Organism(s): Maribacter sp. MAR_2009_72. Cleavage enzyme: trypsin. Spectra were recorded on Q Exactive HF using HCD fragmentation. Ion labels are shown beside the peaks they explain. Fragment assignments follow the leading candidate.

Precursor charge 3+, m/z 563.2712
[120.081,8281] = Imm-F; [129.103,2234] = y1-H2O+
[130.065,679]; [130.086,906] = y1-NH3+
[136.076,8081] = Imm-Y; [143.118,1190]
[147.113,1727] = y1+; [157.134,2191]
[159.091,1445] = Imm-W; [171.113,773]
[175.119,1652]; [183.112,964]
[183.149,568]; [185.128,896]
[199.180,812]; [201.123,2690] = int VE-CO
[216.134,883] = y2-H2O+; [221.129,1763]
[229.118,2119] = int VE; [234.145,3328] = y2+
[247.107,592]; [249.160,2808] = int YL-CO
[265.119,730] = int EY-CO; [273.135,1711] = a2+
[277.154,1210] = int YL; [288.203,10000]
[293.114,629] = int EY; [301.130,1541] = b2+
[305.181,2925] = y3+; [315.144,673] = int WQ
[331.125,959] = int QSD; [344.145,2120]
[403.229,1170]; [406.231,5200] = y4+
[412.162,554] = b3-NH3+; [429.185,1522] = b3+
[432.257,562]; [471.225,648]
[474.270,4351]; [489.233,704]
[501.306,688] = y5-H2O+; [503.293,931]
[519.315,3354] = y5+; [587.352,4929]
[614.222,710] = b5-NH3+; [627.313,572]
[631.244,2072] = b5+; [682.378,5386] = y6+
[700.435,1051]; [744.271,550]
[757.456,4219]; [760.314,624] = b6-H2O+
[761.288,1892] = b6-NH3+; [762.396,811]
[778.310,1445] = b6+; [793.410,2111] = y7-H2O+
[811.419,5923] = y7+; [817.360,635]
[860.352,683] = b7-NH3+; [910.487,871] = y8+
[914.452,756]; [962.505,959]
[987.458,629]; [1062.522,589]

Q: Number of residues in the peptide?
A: Number of residues: 14.

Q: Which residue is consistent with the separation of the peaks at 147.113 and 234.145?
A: The step is 87.032; serine (S) has residue mass 87.032 and matches it.

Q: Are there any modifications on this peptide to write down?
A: No, there is none to report.

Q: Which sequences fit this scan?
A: NWQSDFVEYLTASK (99%)

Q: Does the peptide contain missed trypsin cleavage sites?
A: None present.

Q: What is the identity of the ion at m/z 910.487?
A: The signal at m/z 910.487 corresponds to y8+, namely the last 8 residues (VEYLTASK), charge 1+.